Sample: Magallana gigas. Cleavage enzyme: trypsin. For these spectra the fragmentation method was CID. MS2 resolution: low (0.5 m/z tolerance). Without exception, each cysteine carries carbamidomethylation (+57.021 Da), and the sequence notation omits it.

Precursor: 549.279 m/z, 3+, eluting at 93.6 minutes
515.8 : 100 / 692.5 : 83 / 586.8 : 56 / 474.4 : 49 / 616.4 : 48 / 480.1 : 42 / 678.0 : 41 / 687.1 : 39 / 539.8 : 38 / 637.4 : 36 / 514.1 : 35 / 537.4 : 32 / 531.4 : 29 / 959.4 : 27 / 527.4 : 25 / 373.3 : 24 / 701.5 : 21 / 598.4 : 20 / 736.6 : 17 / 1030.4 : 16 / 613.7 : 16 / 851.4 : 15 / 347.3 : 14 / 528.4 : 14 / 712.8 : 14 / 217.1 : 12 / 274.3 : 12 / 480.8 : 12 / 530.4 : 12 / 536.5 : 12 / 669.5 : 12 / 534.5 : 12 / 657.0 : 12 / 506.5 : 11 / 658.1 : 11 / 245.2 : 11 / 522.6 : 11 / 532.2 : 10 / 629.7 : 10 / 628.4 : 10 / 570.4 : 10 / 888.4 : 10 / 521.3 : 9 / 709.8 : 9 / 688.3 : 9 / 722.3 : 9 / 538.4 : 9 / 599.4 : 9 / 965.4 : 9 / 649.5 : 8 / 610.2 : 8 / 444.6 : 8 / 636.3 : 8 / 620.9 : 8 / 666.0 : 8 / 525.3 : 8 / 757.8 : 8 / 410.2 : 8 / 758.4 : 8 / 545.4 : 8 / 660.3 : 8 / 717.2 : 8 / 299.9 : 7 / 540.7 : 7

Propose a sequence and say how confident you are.
IMADDNLDAAAATVVR [very strong]

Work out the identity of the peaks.
mz,ion
217.1,a2
245.2,b2
274.3,y2
373.3,y3
474.4,y4
480.1,b9(2+)
515.8,b10(2+)
545.4,y5
586.8,b12(2+)
598.4,y6-H2O
616.4,y6
628.4,b13-H2O(2+)
637.4,b13(2+)
657.0,y13-H2O(2+)
660.3,b6
666.0,y13(2+)
678.0,b14-H2O(2+)
687.1,b14(2+)
692.5,y14-H2O(2+)
701.5,y14(2+)
736.6,b15(2+)
757.8,y15-H2O(2+)
758.4,y8
888.4,b8
959.4,b9
1030.4,b10

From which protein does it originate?
Succinate--CoA ligase [ADP-forming] subunit beta, mitochondrial (CGI_10016417, K1QCQ5), residues 416 to 431; number of other genes with the same peptide: 3.